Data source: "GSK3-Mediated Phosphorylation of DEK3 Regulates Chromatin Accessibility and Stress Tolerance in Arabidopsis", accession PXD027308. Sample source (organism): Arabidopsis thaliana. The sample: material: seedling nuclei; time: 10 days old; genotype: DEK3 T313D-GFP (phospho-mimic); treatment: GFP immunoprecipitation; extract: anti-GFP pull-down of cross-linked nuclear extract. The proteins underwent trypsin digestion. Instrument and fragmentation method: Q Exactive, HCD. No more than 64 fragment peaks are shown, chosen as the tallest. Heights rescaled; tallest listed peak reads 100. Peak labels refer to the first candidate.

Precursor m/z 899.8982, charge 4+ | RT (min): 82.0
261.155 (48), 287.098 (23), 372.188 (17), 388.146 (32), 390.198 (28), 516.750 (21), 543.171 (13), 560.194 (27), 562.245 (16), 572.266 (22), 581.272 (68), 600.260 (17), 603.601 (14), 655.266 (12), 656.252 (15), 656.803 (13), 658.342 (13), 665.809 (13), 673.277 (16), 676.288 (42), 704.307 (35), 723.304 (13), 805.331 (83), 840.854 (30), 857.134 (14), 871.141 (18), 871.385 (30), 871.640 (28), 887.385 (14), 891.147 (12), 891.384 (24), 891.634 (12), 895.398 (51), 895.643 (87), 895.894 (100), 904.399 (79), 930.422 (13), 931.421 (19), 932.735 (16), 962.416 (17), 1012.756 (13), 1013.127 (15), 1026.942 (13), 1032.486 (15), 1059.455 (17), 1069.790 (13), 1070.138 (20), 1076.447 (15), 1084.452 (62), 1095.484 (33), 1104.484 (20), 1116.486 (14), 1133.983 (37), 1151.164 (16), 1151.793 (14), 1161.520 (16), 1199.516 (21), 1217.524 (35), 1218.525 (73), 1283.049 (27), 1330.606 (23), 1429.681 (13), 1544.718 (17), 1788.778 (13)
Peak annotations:
y2 261.155
y3 390.198
y5 562.245
y6 676.288
y7 805.331
y8 904.399
y9 1032.486
y9(2+) 516.750
y10(2+) 581.272
y12(2+) 704.307
y15(2+) 840.854
y16(3+) 603.601
y17(2+) 962.416
y18(2+) 1026.942
y19(2+) 1084.452
y19(3+) 723.304
y20(2+) 1133.983
y25(3+) 932.735
y27(3+) 1013.127
y32(4+) 871.141
b3 287.098
b4 388.146
b6 560.194
b7 673.277
b9 930.422
b10 1059.455
b11 1116.486
b12 1217.524
b13 1330.606
b13(2+) 665.809
b14 1429.681
b15 1544.718
b17 1788.778
b21(2+) 1095.484
b23(2+) 1218.525
b24(2+) 1283.049
b26(3+) 931.421
b30(3+) 1069.790
y3-H2O 372.188
y10-H2O(2+) 572.266
y16-H2O(2+) 895.894
b6-NH3 543.171
b7-H2O 655.266
b7-NH3 656.252
b12-H2O 1199.516
b12-H2O(2+) 600.260
b13-H2O(2+) 656.803
p-H2O(4+) 895.398
p-NH3(4+) 895.643
y32(4+) iso1 871.385
y32(4+) iso2 871.640
Interpretation: DGNTGDIKEEGTLVDEDKGTDMDEKVENGDENK (0.99)
Modified residues: none | Precursor error: +1.3 ppm | Bonds covered: 25 of 32 | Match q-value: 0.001 | Order not fixed by the main ion series: G2-N3, G5-D6, G19-D21, M22-D23, G29-D30, N32-K33